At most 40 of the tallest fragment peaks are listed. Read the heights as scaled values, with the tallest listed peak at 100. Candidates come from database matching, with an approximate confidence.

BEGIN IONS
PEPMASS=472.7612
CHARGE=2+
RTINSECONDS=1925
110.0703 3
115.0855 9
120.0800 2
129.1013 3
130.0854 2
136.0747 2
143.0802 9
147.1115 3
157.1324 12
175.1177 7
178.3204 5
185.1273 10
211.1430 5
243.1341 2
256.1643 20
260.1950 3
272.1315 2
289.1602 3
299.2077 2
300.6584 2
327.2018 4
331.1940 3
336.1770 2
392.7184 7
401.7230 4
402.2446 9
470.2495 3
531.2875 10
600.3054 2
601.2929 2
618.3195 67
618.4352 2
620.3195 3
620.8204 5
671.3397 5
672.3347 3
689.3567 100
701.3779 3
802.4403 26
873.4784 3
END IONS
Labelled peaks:
mz,ion
175.1177,y1 +R
289.1602,y2 +N
402.2446,y3 +L
531.2875,y4 +E
618.3195,y5 +S
689.3567,y6 +A
802.4403,y7 +I
401.7230,y7++
873.4784,y8 +A
143.0802,b2 +AA
256.1643,b3 +I
327.2018,b4 +A
272.1315,y2-NH3
600.3054,y5-H2O
601.2929,y5-NH3
300.6584,y5-H2O++
671.3397,y6-H2O
672.3347,y6-NH3
336.1770,y6-H2O++
392.7184,y7-H2O++
115.0855,a2
299.2077,a4
157.1324,int(AI-CO)
185.1273,int(AI)
243.1341,int(EL)
Best candidate: AAIASELNR, secure
PTMs: none
Calculated mass: 943.5087 Da
Error: -0.9 ppm
Matched intensity: 87%
Bond coverage: 8 of 8
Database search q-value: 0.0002
Precursor neutral mass: 943.508 Da
Order not fixed by the main ion series: none

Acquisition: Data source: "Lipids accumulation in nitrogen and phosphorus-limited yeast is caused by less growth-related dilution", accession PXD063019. Species listed for the study: Yarrowia lipolytica and Rhodotorula toruloides. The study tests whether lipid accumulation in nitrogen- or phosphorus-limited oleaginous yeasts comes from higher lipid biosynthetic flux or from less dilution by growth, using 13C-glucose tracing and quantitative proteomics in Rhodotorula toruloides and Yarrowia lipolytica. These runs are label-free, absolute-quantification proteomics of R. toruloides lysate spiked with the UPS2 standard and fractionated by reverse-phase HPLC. Recorded for this sample: strain: IFO0880; material: cells; method: label-free data-dependent acquisition, Orbitrap Fusion Lumos. The proteins were cleaved with trypsin. The experiment used HCD for fragmentation.